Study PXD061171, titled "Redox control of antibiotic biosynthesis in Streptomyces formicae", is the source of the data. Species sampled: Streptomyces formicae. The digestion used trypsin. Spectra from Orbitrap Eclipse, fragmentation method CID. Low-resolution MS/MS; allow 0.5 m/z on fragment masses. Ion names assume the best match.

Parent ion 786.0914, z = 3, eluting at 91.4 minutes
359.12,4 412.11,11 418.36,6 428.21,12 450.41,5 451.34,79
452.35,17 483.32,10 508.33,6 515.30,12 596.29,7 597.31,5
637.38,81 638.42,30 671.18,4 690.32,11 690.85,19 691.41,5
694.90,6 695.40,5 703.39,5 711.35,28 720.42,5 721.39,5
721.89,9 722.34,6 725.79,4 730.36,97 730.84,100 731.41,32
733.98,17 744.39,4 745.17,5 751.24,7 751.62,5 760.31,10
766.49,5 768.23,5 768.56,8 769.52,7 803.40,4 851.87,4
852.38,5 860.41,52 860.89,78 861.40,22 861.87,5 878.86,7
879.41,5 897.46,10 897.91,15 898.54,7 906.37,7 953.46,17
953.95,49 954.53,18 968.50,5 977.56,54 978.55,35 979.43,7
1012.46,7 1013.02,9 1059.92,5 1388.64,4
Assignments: y1 +K[TMTpro] = 451.34, y2 +W = 637.38, y5 +ALF = 968.50, y9^2+ = 690.85, b1 +[TMTpro]-L = 418.36, b7 = 977.56, b11 = 1388.64, b11^2+ = 694.90, b12^2+ +A = 730.84, b14^2+ +LF = 860.89, b15^2+ +W = 953.95, y3-H2O = 766.49, y1 iso1 = 452.35, y2 iso1 = 638.42, b7 iso1 = 978.55
Possible sequences: {"[TMTpro]-LGADMNAPEGQALFWK[TMTpro]": 0.90}
Monoisotopic mass: 2355.2542 Da
Precursor mass error: -0.8 ppm
Cleavages seen: 6 of 15
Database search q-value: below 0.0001
Organism: Streptomyces formicae
Stretches of unproven order: G2-A7, P8-Q11, L13-F14